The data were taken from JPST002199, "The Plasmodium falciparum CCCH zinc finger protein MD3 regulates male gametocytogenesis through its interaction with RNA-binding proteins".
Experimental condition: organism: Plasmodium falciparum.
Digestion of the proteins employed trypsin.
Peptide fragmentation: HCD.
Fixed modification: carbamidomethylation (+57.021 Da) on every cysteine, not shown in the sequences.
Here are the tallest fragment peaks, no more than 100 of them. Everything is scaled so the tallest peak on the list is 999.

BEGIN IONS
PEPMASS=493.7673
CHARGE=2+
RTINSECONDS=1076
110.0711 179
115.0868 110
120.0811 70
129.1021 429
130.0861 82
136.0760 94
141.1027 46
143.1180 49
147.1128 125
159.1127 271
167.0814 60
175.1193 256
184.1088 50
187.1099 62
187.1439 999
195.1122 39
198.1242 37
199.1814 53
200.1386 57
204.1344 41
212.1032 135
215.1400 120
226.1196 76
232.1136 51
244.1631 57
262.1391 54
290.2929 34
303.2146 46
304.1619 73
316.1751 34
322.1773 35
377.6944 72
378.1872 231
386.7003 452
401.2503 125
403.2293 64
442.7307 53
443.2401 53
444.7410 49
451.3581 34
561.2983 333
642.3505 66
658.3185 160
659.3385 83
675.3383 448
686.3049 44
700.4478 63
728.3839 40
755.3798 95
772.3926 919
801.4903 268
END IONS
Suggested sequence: TLPNGTVER
How sure: 0.99
Chemical formula: C41H71N13O15; Mass error: +0.8 ppm; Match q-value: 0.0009
Peak annotations:
ion	m/z
a2	187.1439
y7	772.3926
y7^2	386.7003
y6	675.3383
y5	561.2983
y1	175.1193
y7-NH3^2	378.1872
y6-NH3	658.3185
internal-PN	212.1032
b2	215.1400
y7-NH3	755.3798
y2	304.1619
y7-H2O^2	377.6944
y3	403.2293
y8^2	443.2401
internal-PN-CO	184.1088